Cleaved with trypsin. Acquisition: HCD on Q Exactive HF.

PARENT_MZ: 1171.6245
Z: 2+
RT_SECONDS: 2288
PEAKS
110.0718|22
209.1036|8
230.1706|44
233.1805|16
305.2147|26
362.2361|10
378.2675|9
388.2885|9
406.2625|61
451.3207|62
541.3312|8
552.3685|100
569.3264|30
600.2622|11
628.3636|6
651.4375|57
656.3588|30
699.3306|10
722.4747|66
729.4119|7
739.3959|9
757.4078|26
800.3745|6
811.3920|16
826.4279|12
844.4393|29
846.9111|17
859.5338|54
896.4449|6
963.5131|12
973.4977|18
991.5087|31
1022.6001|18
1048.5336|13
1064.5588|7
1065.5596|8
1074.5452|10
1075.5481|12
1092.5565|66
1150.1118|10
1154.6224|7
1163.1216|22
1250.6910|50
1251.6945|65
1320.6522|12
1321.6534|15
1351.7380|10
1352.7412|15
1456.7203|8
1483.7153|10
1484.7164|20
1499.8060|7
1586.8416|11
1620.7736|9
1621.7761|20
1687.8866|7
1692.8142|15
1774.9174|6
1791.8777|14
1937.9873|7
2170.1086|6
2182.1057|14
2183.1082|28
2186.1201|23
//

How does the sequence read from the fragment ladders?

Precursor (2+) at m/z 1171.6245: neutral mass 2341.234 Da.

y ions read from the C-terminal end; the starting point is water plus a proton (19.018):
y1 451.3207: +432.3029 = K(+304.21)
y2 552.3685: +101.0478 = T
y3 651.4375: +99.0690 = V
y4 722.4747: +71.0372 = A
y5 859.5338: +137.0591 = H
y6 1022.6001: +163.0663 = Y
y8 1250.6910: +228.0909 = a mass that would fit M + P, or N + N
y9 1351.7380: +101.0470 = T
Last y ion to whole peptide (MH+): 990.50 = a gap (residues unknown)

b-ion series, N-terminus onward, starting at 1.007 (a proton):
b1 406.2625: +405.2552 = T with the terminal +304.21
b2 569.3264: +163.0639 = Y
b3 656.3588: +87.0324 = S
b4 757.4078: +101.0490 = T
b5 844.4393: +87.0315 = S
b6 991.5087: +147.0694 = F
b7 1092.5565: +101.0478 = T
b9 1320.6522: +228.0957 = a mass that would fit D + L/I, or E + V, or M + P, or N + N
b10 1483.7153: +163.0631 = Y
b11 1620.7736: +137.0583 = H

Together the steps give [+304.2071]-TYSTSFT<gap 228.0957>YHAVTK[+304.2071], with each open stretch written as its mass.

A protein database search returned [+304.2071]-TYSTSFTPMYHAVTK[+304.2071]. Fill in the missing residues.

228.0957 = PM (calculated 228.093)
Its calculated mass is 2341.227 Da, and the precursor gives 2341.234.

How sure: 99%
Annotation: 110.07 [imm H]; 209.10 [internal HA]; 305.21 [tag ion]; 378.27 [a1]; 406.26 [b1]; 451.32 [y1]; 541.33 [a2]; 552.37 [y2]; 569.33 [b2]; 600.26 [internal PMYHA]; 628.36 [a3]; 651.44 [y3]; 656.36 [b3]; 699.33 [internal PMYHAV]; 722.47 [y4]; 729.41 [a4]; 739.40 [b4-18]; 757.41 [b4]; 826.43 [b5-18]; 844.44 [b5]; 859.53 [y5]; 963.51 [a6]; 973.50 [b6-18]; 991.51 [b6]; 1022.60 [y6]; 1064.56 [a7]; 1065.56 [a7+i]; 1074.55 [b7-18]; 1075.55 [b7-18+i]; 1092.56 [b7]; 1250.69 [y8]; 1251.69 [y8+i]; 1320.65 [b9]; 1321.65 [b9+i]; 1351.74 [y9]; 1352.74 [y9+i]; 1483.72 [b10]; 1620.77 [b11]